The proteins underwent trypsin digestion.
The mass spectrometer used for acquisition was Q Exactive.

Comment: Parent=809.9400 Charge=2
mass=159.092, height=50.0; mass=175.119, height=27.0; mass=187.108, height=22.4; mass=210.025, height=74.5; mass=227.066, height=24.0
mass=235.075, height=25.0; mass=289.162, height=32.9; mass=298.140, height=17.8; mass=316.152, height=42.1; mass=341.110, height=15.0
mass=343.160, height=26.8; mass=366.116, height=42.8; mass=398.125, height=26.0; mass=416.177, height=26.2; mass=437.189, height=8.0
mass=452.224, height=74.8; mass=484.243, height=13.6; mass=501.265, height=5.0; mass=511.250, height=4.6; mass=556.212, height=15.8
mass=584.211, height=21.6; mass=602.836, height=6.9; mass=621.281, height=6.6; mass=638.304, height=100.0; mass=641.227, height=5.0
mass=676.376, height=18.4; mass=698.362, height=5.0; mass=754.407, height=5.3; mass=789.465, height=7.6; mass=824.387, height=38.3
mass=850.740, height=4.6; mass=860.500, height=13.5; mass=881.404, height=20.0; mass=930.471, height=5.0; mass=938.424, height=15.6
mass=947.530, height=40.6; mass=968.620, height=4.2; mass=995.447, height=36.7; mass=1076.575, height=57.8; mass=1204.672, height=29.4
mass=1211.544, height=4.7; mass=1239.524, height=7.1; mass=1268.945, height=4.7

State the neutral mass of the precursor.
That works out to 1617.865 Da: (m/z − 1.00728) × 2.

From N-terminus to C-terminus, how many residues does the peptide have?
It contains 14 residues.

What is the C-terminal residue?
Arginine, i.e. R.

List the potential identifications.
ISDVKESAITLTWR (0.99)

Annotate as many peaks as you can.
{"175.119": "y1", "676.376": "y5", "789.465": "y6", "860.500": "y7", "947.530": "y8", "1076.575": "y9", "1204.672": "y10", "602.836": "y10++", "316.152": "b3", "298.140": "b3-H2O", "159.092": "imm(W)"}